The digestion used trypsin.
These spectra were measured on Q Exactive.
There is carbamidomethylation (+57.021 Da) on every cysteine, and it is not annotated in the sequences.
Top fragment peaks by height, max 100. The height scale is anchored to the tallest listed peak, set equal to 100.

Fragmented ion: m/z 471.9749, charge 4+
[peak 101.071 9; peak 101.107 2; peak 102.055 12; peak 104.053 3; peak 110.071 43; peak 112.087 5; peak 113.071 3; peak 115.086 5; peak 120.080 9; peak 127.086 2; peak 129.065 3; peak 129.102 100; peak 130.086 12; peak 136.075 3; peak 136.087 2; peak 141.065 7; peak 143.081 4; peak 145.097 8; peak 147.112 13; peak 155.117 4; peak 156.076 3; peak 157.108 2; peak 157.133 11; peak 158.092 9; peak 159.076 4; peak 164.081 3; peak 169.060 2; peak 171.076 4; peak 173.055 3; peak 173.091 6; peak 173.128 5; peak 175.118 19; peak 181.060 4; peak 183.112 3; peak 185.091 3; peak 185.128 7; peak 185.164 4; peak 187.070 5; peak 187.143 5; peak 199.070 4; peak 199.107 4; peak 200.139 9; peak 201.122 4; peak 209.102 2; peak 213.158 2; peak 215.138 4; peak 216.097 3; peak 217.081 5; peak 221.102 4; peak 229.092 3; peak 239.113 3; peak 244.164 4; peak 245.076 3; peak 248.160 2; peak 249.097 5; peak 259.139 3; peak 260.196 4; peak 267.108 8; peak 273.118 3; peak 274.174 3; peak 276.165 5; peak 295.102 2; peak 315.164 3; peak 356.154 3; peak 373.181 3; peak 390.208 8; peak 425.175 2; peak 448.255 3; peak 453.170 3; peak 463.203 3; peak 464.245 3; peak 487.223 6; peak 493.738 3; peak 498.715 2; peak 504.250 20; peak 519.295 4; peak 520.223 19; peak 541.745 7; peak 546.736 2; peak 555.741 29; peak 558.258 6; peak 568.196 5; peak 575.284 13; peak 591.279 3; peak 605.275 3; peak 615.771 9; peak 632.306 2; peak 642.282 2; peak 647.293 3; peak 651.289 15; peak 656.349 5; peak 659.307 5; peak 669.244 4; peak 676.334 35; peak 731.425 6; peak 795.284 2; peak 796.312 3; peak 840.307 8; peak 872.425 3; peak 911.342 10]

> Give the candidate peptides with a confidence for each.
AKN[Deamidated]GEEHTGNAVTANNTR (confidence 95%)

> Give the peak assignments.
{"K immonium": 101.107, "E immonium": 102.055, "H immonium": 110.071, "R-NH3 immonium": 112.087, "y1-H2O": 157.108, "y1-NH3": 158.092, "y1": 175.118, "b2-NH3": 183.112, "b2": 200.139, "y2-NH3": 259.139, "internal TGN": 273.118, "y2": 276.165, "b3": 315.164, "y3-NH3": 373.181, "y3": 390.208, "internal EHTG": 425.175, "internal GEEH": 453.170, "b9²⁺": 463.203, "y4-NH3": 487.223, "y4": 504.250, "b10²⁺": 520.223, "b11-H2O²⁺": 546.736, "b11²⁺": 555.741, "y5-NH3": 558.258, "y5": 575.284, "b12²⁺": 605.275, "y6-NH3": 659.307, "y6": 676.334}

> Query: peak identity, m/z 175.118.
m/z 175.118 represents y1, namely the last residue (R), charge 1+.

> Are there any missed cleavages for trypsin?
Missed sites: 1, after K2.

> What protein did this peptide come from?
BMA-RSP-5 (bma-rsp-5, A0A0J9XY87), residues 333 to 350.

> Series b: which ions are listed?
b2, b3, b9, b10, b11 and b12.